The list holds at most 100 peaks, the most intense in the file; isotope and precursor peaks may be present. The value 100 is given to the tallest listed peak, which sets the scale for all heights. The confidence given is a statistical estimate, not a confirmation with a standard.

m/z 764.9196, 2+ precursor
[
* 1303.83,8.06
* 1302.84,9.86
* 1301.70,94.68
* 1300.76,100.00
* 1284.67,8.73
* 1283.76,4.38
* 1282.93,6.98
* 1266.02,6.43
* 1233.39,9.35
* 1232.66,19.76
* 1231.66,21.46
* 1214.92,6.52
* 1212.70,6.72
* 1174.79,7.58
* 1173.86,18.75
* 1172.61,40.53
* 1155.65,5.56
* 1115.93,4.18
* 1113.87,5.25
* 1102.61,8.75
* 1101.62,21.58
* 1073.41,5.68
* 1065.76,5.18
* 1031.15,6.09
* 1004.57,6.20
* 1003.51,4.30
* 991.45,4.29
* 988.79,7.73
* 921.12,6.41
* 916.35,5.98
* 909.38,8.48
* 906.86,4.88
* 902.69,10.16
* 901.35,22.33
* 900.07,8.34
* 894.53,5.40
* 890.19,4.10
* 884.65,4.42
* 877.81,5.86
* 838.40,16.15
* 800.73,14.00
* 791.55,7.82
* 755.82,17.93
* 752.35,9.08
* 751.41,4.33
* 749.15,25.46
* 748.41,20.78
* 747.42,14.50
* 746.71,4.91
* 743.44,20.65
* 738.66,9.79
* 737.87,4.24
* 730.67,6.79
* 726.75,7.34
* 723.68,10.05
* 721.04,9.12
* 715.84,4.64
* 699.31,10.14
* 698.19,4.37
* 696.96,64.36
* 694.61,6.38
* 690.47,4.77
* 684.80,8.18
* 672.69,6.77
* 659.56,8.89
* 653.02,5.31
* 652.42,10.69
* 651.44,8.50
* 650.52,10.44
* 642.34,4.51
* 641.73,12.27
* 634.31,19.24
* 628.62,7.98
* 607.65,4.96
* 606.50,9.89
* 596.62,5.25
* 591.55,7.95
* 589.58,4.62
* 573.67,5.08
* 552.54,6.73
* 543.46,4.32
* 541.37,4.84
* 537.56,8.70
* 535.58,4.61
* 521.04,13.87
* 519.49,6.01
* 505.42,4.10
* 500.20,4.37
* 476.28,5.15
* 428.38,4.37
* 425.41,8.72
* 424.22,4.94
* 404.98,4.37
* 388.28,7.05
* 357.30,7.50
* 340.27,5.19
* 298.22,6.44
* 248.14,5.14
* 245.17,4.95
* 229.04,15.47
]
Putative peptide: ALLPQQSYSLAQPL, confident, 99%
PTMs: none
Elemental formula: C70H113N17O21
Calculated monoisotopic mass: 1527.8297 Da
Error: -3.3 ppm
Explained intensity: 38%
Backbone bonds with an ion: 7 of 13
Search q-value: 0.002
Source protein: BCL-6 corepressor (BCOR, Q6W2J9)
Order not fixed by the main ion series: A1-L3, P4-S7, P13-L14
Peak labels:
229.04: y2
298.22: b3
340.27: y3-NH3
357.30: y3
428.38: y4
505.42: b5-H2O
541.37: y5
634.31: b6-NH3
755.82: parent-H2O^2+
791.55: y7
901.35: b8
1101.62: b10
1102.61: b10 iso1
1155.65: b11-NH3
1172.61: b11
1231.66: y11
1232.66: y11 iso1
1300.76: b12
1301.70: b12 iso1

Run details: The sample material stems from Homo sapiens. The proteins underwent trypsin digestion. The measurements used LTQ Orbitrap Velos as the mass spectrometer and CID for fragmentation. MS2 resolution: low (0.5 m/z tolerance).